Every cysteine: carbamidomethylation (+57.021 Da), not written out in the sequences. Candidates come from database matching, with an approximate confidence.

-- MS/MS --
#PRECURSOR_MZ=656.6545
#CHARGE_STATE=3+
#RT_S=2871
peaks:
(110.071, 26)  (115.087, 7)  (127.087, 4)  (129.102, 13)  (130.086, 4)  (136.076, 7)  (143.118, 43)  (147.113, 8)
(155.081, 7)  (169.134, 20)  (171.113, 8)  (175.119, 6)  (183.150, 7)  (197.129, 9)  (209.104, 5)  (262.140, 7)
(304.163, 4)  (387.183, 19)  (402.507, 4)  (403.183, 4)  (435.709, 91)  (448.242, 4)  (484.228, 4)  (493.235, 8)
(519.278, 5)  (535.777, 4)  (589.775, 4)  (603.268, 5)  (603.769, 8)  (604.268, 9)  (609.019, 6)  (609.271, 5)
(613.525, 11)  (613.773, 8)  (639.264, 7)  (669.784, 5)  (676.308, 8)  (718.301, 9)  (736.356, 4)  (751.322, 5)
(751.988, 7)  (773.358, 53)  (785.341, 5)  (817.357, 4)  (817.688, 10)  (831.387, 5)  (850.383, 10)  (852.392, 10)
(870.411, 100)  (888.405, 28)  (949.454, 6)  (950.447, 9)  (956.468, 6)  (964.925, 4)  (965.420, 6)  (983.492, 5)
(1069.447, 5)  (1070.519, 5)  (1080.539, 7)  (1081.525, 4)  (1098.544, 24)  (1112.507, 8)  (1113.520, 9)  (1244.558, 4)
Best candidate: GKTDSNDLGPLPPGWEER 0.99
Modified residues: none
Elemental formula: C85H130N24O30
Error: +1.6 ppm
Matched intensity: 60%
Cleavages seen: 10 of 17
Taxon: Mus musculus
Precursor neutral mass: 1966.942 Da
Fragment ions: 127.087 [GP-CO internal], 143.118 [LG-CO internal], 155.081 [GP internal], 171.113 [LG internal], 175.119 [y1], 304.163 [y2], 387.183 [y6++], 435.709 [y7++], 484.228 [b10-H2O++], 493.235 [b10++], 603.268 [b6], 676.308 [y5], 718.301 [b7], 773.358 [y6], 831.387 [b8], 852.392 [y7-H2O], 870.411 [y7], 888.405 [b9], 983.492 [y8], 1080.539 [y9], 1081.525 [b11-NH3], 1098.544 [b11]

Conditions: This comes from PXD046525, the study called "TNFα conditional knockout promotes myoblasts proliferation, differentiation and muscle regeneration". In terms of species, the sample is from Mus musculus. The sample was digested using trypsin. Instrument: Orbitrap Exploris 480, HCD.